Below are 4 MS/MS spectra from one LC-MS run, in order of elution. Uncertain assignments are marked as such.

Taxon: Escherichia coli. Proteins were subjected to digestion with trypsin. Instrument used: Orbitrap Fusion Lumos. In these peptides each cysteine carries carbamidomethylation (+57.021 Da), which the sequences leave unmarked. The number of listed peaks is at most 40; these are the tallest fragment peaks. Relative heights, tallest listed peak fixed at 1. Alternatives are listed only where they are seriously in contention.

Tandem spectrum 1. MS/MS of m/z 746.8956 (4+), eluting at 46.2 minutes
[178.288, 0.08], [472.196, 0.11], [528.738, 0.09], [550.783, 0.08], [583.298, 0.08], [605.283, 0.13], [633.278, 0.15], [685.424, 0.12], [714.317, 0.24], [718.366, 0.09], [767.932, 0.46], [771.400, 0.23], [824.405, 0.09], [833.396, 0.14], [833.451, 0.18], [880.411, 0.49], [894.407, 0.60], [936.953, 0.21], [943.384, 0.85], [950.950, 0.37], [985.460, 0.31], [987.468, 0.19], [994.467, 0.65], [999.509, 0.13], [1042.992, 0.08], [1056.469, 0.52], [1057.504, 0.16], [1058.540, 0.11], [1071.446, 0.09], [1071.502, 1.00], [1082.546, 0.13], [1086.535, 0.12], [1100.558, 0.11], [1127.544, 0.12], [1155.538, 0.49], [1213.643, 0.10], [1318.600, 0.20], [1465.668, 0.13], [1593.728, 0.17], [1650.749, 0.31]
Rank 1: ERLSLGDLDTLMPQDM[Oxidation]INAK[Acetyl]PISAAVK (long shot) / ERLSLGDLDTLM[Oxidation]PQDMINAK[Acetyl]PISAAVK (long shot)
Assigned peaks, taking the likeliest candidate: 550.783 -> b10++, 685.424 -> y7+, 771.400 -> b7+, 999.509 -> b9+, 1082.546 -> b10-H2O+, 1100.558 -> b10+, 1213.643 -> b11+

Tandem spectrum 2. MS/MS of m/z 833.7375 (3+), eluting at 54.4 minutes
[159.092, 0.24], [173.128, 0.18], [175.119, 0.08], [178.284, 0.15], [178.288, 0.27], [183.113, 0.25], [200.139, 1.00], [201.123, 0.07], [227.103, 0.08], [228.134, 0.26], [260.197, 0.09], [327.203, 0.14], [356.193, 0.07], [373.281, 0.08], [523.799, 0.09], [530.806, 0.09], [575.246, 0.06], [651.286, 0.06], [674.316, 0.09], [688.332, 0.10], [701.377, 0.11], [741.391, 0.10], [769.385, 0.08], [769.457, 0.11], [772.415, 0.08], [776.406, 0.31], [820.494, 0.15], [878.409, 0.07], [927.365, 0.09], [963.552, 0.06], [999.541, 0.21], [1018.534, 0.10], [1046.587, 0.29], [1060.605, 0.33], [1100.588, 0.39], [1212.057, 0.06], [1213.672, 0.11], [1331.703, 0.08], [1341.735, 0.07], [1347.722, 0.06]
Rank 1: no confident match

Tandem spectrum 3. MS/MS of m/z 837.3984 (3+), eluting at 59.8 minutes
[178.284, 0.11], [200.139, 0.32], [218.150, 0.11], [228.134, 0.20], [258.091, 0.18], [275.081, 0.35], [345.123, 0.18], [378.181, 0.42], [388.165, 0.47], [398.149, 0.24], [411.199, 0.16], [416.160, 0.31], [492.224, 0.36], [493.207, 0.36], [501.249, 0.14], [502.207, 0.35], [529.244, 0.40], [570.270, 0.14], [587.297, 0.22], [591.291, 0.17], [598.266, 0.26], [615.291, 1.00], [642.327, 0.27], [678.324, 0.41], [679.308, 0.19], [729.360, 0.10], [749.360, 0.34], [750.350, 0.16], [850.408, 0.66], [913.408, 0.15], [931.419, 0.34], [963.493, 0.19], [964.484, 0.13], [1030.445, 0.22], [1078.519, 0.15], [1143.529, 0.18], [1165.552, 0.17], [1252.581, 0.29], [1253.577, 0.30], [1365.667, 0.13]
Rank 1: unknown

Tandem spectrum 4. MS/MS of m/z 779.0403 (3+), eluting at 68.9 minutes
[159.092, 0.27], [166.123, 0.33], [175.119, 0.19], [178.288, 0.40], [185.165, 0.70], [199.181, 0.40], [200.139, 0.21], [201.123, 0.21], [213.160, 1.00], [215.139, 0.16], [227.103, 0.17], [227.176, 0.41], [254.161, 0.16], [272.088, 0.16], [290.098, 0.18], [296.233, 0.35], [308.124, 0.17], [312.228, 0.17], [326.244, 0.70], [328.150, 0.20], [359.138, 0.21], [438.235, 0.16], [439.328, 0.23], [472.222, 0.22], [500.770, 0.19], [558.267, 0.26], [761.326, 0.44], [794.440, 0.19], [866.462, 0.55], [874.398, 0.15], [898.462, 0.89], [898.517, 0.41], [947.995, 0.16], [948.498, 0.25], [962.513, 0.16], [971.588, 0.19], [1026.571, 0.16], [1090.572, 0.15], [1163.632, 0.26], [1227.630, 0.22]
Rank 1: not identified